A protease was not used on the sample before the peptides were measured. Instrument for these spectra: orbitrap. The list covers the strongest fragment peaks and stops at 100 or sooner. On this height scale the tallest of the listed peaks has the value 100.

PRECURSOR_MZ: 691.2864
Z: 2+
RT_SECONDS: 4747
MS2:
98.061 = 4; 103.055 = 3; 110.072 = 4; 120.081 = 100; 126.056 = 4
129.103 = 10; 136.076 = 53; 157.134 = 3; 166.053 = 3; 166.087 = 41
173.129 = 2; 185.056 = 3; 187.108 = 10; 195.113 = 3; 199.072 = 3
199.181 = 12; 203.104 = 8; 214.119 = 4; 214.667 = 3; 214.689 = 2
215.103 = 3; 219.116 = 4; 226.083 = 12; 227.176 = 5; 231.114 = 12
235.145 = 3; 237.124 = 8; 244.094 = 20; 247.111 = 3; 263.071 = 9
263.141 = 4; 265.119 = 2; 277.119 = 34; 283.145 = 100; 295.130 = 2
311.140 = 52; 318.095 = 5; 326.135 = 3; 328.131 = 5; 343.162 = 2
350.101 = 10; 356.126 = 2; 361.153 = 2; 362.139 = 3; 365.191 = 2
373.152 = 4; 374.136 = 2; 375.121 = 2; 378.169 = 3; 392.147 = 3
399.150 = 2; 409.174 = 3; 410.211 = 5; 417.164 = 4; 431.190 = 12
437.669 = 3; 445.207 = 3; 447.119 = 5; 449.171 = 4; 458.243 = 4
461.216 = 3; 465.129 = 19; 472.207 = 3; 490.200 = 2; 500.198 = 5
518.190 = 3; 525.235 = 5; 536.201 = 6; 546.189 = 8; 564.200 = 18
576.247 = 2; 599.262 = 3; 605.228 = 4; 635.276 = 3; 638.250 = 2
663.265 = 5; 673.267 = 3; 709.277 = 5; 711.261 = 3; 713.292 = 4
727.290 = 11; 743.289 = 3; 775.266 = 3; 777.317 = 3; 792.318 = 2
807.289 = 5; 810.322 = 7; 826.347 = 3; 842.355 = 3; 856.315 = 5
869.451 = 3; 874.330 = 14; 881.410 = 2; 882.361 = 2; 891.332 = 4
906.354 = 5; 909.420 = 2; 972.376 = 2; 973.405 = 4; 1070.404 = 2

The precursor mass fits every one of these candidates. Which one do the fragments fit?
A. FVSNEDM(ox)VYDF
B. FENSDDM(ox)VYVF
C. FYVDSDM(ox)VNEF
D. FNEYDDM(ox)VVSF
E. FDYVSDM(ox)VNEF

Final answer: C, FYVDSDM(ox)VNEF. The b and y ion matches total 1 for A, 2 for B, 10 for C, 1 for D and 7 for E.

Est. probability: 99%
Ion assignments: 120.081 F immonium, 136.076 Y immonium, 166.087 y_1, 187.108 int VD-CO, 214.119 int VN, 215.103 int VD, 219.116 int M(ox)V-CO, 226.083 int NE-H2O, 235.145 int YV-CO, 244.094 int NE, 247.111 int M(ox)V, 263.071 int DM(ox), 263.141 int YV, 277.119 y_2-H2O, 283.145 a_2, 295.130 y_2, 311.140 b_2, 318.095 int DSD, 343.162 int VNE, 350.101 int SDM(ox), 361.153 int M(ox)VN, 362.139 int DM(ox)V, 378.169 int YVD, 392.147 y_3-NH3, 409.174 y_3, 410.211 b_3, 417.164 int VDSD, 449.171 int SDM(ox)V, 465.129 int DSDM(ox), 490.200 int M(ox)VNE, 525.235 b_4, 638.250 y_5-NH3, 709.277 b_6-H2O, 727.290 b_6, 856.315 b_7-H2O, 874.330 b_7, 972.376 y_8, 973.405 b_8, 1070.404 b_9-NH3